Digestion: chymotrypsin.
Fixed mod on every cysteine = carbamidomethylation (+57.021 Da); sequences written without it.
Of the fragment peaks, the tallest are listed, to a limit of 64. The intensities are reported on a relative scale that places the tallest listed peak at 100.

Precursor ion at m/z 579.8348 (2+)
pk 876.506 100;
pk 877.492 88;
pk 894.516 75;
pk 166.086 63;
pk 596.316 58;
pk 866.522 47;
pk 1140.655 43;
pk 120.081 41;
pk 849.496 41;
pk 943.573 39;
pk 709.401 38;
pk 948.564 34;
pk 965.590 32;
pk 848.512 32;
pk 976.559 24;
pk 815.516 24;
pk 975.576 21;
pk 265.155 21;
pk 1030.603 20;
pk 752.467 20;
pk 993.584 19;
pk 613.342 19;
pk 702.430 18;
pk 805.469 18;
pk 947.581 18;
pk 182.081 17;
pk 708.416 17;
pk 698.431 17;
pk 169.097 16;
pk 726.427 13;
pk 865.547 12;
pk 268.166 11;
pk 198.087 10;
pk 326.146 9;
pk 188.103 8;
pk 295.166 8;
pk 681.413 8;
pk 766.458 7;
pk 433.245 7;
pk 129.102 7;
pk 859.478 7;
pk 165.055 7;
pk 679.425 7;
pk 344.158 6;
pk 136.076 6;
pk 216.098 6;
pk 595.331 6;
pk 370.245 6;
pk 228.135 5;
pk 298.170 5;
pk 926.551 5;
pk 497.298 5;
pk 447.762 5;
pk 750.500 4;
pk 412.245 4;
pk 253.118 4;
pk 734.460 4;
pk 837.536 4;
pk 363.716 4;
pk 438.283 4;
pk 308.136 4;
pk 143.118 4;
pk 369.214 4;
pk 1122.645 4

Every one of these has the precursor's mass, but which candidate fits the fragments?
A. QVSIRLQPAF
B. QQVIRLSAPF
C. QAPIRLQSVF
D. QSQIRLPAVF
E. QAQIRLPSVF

QSQIRLPAVF, candidate D. In terms of matched b and y ions, the counts are 5 for A, 4 for B, 8 for C, 17 for D and 7 for E.

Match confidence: 0.99
Explained peaks: b8-H2O+ (876.51), b8-NH3+ (877.49), b8+ (894.52), y1+ (166.09), b5-NH3+ (596.32), a8+ (866.52), Imm-F (120.08), y8+ (943.57), b6-NH3+ (709.40), a9+ (965.59), b9-NH3+ (976.56), y7+ (815.52), b9-H2O+ (975.58), y2+ (265.16), y9+ (1030.60), b9+ (993.58), b5+ (613.34), y6+ (702.43), b7-H2O+ (805.47), b6-H2O+ (708.42), a6+ (698.43), internal-PA (169.10), b6+ (726.43), internal-PAV (268.17), b2-H2O+ (198.09), b3-H2O+ (326.15), a2+ (188.10), y4+ (433.25), b3+ (344.16), b2+ (216.10), b5-H2O+ (595.33), b5-H2O++ (298.17), y8-NH3+ (926.55), b9++ (497.30), b8++ (447.76), b7++ (412.25), b6++ (363.72), internal-RLPA (438.28)